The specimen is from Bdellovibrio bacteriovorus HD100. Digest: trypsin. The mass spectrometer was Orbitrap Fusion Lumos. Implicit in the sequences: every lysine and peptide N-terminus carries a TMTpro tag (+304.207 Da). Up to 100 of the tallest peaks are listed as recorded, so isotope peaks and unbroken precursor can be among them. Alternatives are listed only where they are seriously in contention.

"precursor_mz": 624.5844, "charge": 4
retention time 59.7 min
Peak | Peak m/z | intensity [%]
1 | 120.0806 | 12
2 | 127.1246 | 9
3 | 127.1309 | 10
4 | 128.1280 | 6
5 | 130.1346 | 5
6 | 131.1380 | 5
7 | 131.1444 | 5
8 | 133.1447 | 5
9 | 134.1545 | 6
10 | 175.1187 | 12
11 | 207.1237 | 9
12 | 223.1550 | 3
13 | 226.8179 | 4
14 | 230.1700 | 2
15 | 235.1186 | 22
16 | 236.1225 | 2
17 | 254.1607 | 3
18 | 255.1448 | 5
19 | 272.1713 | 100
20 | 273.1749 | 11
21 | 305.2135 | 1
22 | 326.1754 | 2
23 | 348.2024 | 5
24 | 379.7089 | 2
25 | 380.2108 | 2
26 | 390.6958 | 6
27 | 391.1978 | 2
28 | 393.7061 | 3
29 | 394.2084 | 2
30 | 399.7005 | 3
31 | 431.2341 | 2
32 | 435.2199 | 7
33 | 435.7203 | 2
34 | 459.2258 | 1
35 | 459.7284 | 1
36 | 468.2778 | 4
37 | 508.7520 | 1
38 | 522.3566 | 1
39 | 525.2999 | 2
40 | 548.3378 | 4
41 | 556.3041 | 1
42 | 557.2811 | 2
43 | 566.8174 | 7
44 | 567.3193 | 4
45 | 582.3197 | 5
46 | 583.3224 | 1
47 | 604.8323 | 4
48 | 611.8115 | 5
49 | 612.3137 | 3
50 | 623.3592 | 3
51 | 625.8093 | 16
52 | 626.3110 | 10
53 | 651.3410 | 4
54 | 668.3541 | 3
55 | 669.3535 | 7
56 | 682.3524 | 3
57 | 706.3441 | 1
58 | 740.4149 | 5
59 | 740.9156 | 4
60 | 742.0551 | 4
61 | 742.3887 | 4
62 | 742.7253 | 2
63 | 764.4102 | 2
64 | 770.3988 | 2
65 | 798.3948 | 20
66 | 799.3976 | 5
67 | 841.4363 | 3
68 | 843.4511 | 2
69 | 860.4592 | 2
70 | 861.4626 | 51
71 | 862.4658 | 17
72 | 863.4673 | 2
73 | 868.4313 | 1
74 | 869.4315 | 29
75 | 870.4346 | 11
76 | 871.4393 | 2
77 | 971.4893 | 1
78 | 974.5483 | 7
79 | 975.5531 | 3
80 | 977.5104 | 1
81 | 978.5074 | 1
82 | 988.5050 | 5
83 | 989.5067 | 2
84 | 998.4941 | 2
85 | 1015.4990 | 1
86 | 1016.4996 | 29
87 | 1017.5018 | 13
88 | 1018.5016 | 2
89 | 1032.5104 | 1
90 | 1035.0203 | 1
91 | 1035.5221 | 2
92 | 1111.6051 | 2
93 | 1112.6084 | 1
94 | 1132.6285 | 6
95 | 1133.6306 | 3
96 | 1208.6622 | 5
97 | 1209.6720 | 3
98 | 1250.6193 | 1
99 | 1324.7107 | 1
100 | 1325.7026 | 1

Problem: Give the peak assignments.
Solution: y(1) +R (175.1187); y(2) +P (272.1713); y(7) (1132.6285); y(7)^2 (566.8174); y(10)^2 +PHI (740.4149); b(1) +Y (468.2778); b(2) +G (525.2999); b(3) +G (582.3197); b(4) +S (669.3535); b(5) +E (798.3948); b(6) +A (869.4315); b(7) +F (1016.4996); b(9) +PH (1250.6193); b(10)^2 +I (682.3524); b(15)^3 (742.0551); y(2)-H2O (254.1607); y(2)-NH3 (255.1448); y(15)-NH3^2 (977.5104); b(4)-H2O (651.3410); b(7)-H2O (998.4941); a(5) (770.3988); a(6) (841.4363); a(7) (988.5050); internal PH-CO (207.1237); internal PH (235.1186); internal PHI (348.2024); internal DK (548.3378); internal TDKD (764.4102); internal PTDKD (861.4626); imm F (120.0806); tag ion (305.2135); reporter (127.1246); reporter (127.1309); reporter (128.1280); reporter (130.1346); reporter (131.1380); reporter (131.1444); reporter (133.1447); reporter (134.1545); internal PH 13C (236.1225); y(2) 13C (273.1749); y(7)^2 13C (567.3193); b(3) 13C (583.3224); y(10)^2 13C (740.9156); b(15)^3 13C (742.3887); b(15)^3 13C2 (742.7253); b(5) 13C (799.3976); internal PTDKD 13C (862.4658); internal PTDKD 13C2 (863.4673); b(6) 13C (870.4346); b(6) 13C2 (871.4393); a(7) 13C (989.5067); b(7) 13C (1017.5018); b(7) 13C2 (1018.5016); y(7) 13C (1133.6306)

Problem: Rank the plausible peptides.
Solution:
#1 YGGSEAFPHIPTDKDPR, probability 0.99